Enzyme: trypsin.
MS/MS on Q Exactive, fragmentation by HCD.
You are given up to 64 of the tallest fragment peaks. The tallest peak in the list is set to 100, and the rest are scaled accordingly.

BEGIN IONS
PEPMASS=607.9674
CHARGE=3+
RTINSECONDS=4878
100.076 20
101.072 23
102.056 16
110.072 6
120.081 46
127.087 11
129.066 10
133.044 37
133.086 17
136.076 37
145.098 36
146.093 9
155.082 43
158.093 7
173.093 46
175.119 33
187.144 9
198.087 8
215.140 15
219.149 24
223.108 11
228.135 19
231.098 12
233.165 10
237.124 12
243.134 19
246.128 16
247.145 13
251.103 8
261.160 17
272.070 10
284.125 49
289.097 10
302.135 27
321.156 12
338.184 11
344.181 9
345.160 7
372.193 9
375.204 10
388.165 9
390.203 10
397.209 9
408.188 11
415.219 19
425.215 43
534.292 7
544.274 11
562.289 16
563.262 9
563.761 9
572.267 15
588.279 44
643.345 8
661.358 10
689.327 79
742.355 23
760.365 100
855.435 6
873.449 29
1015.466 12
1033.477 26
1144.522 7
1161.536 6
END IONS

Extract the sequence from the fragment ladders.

Neutral precursor mass: 1820.880 Da, from m/z 607.9674 at charge 3+.

y series (read from the C-terminus; start 19.018, water plus a proton):
y1 175.119: +156.101 = R
y2 338.184: +163.065 = Y
y3 425.215: +87.031 = S
y4 588.279: +163.064 = Y
y5 689.327: +101.048 = T
y6 760.365: +71.038 = A
y7 873.449: +113.084 = L/I
y8 1033.477: +160.028 = C(+57.02)
y9 1161.536: +128.059 = Q
Taking the last y ion from MH+ leaves 660.35 = a gap (residues unknown)

Start at 1.007 (a proton) and follow the b series from the N-terminus:
b2 173.093: +172.086 = possibly A + T
b3 302.135: +129.042 = E
b4 415.219: +113.084 = L/I
b5 562.289: +147.070 = F
b6 661.358: +99.069 = V

These steps get as far as (172.086 Da)ELFVQC(cam)LATYSYR, leaving the gaps open. I and L are not distinguished.

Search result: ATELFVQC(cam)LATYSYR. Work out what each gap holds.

Gap 172.086 -> AT (172.085)
Its calculated mass is 1820.877 Da, and the precursor gives 1820.880.

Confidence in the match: 99%
Assignments: {"y6": 760.365, "y5": 689.327, "b3-18": 284.125, "imm F": 120.081, "b2": 173.093, "y4": 588.279, "y3": 425.215, "b2-18": 155.082, "imm C(cam)": 133.044, "imm Y": 136.076, "a2": 145.098, "y1": 175.119, "y7": 873.449, "b3": 302.135, "y8": 1033.477, "internal-FV-28": 219.149, "y6-18": 742.355, "imm Q": 101.072, "internal-VQ": 228.135, "b4": 415.219, "internal-EL": 243.134, "internal-LF": 261.160, "imm E": 102.056, "b5": 562.289, "internal-EL-28": 215.140, "y9-18^2+": 572.267, "internal-FV": 247.145, "internal-TE": 231.098, "y8-18": 1015.466, "y2-17": 321.156, "internal-YS-28": 223.108, "y3-17": 408.188, "y2": 338.184, "b5-18": 544.274, "internal-FVQ": 375.204, "internal-QC(cam)": 289.097, "b6": 661.358, "internal-LF-28": 233.165, "internal-ELF": 390.203, "internal-TEL": 344.181, "internal-ELF-18": 372.193, "internal-VQC(cam)": 388.165, "b4-18": 397.209, "internal-YS": 251.103, "b6-18": 643.345, "y9-17": 1144.522, "y1-17": 158.093, "internal-C(cam)LA": 345.160, "a5": 534.292, "y7-18": 855.435, "y9": 1161.536}